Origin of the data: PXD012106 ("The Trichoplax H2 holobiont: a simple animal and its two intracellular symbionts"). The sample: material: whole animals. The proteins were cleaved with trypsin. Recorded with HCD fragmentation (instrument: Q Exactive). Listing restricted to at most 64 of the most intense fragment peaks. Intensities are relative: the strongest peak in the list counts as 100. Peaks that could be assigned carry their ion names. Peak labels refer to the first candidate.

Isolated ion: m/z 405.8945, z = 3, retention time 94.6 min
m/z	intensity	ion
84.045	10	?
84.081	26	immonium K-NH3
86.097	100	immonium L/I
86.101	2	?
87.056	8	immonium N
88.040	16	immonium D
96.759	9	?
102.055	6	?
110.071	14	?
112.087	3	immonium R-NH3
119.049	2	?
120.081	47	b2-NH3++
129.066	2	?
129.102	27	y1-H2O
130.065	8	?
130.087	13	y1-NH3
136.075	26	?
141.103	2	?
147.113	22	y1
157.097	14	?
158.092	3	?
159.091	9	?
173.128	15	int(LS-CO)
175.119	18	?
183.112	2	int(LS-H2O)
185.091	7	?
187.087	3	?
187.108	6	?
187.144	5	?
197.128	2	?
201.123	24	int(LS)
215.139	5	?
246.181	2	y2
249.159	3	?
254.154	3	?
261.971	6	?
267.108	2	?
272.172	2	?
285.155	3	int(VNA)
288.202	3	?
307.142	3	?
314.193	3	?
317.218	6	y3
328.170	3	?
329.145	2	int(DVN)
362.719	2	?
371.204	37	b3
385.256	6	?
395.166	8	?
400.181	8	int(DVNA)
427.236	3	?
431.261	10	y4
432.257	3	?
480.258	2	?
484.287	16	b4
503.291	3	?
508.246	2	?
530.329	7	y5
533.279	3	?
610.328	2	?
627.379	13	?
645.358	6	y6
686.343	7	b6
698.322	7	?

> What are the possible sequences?
RVDLSDVNAVK
Reliability: 0.99

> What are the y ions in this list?
y1, y2, y3, y4, y5 and y6.

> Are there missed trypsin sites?
1 found, after R1.

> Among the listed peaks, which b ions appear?
b3, b4 and b6.

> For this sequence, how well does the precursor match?
Calculated m/z 405.8946 implies an error of -0.2 ppm.